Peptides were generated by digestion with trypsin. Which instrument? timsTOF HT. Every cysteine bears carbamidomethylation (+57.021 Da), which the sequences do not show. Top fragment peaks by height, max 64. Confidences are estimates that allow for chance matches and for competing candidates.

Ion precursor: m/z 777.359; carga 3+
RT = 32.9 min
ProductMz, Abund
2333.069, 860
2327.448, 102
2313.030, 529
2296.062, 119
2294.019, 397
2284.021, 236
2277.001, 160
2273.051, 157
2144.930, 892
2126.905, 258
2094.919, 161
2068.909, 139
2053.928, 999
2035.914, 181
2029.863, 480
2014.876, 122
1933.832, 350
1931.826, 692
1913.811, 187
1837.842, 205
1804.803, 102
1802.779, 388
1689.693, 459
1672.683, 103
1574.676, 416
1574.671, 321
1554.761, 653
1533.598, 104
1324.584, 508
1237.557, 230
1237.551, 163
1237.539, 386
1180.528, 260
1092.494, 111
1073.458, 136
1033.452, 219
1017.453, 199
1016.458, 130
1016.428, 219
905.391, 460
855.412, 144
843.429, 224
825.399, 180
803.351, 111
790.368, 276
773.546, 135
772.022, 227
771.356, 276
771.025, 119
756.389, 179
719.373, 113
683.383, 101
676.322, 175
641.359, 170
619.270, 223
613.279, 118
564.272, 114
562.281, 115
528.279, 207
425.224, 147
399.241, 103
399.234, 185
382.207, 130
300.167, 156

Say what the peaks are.
425.224 = y3 | 562.281 = y4 | 676.322 = y5 | 790.368 = y6 | 905.391 = y7 | 1033.452 = y8 | 1180.528 = y9 | 1237.539 = y10 | 619.270 = y10^2 | 1324.584 = y11 | 1574.671 = y13 | 1689.693 = y14 | 1802.779 = y15 | 1931.826 = y16 | 2144.930 = y18 | 2273.051 = y19 | 300.167 = b3 | 399.234 = b4 | 528.279 = b5 | 641.359 = b6 | 756.389 = b7 | 843.429 = b8 | 1092.494 = b19^2 | 1016.428 = y8-17 | 1672.683 = y14-17 | 1913.811 = y16-18 | 2126.905 = y18-18 | 382.207 = b4-17 | 825.399 = b8-18 | 2035.914 = b18-17 | 771.356 = p-18^3

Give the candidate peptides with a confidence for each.
  GKNVEIDSYSGFQDNNHFMK (prob. 0.99)

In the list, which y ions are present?
y3, y4, y5, y6, y7, y8, y9, y10, y11, y13, y14, y15, y16, y18 and y19.

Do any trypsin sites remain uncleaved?
The enzyme failed to cut after K2, giving a count of 1.

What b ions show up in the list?
b3, b4, b5, b6, b7, b8 and b19.

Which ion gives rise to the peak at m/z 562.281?
Peak m/z 562.281 -> y4: the last 4 residues (HFMK), charge 1+.